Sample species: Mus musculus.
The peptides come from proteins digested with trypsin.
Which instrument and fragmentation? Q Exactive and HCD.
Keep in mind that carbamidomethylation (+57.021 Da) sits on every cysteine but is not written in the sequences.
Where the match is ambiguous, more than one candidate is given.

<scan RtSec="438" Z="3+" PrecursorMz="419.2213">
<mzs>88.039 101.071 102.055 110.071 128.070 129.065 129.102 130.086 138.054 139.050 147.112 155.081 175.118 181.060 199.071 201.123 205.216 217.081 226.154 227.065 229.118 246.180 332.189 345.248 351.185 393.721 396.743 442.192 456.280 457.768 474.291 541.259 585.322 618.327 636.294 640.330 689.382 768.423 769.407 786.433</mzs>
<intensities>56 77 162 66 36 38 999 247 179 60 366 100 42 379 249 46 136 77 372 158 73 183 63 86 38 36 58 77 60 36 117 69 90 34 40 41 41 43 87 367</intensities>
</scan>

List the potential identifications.
EDPKPSQEVVK, 99%

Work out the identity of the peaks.
m/z 88.04: D immonium
m/z 101.07: Q immonium
m/z 102.06: a1
m/z 129.10: y1-H2O
m/z 130.09: y1-NH3
m/z 147.11: y1
m/z 201.12: EV-CO internal
m/z 217.08: a2
m/z 226.15: PK internal
m/z 227.07: b2-H2O
m/z 229.12: EV internal
m/z 246.18: y2
m/z 345.25: y3
m/z 393.72: y7^2
m/z 442.19: PSQE internal
m/z 456.28: y4-H2O
m/z 457.77: y8^2
m/z 474.29: y4
m/z 541.26: PSQEV internal
m/z 585.32: y5-NH3
m/z 636.29: b6-H2O
m/z 640.33: PSQEVV internal
m/z 689.38: y6
m/z 768.42: y7-H2O
m/z 769.41: y7-NH3
m/z 786.43: y7

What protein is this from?
Histone-lysine N-methyltransferase Smyd1 (Smyd1, P97443), residues 293 to 303.

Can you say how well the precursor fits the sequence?
Calculated m/z 419.2225 implies an error of -2.8 ppm.

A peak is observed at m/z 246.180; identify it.
m/z: 246.180 | Ion: y2 | Description: the last 2 residues (VK), charge 1+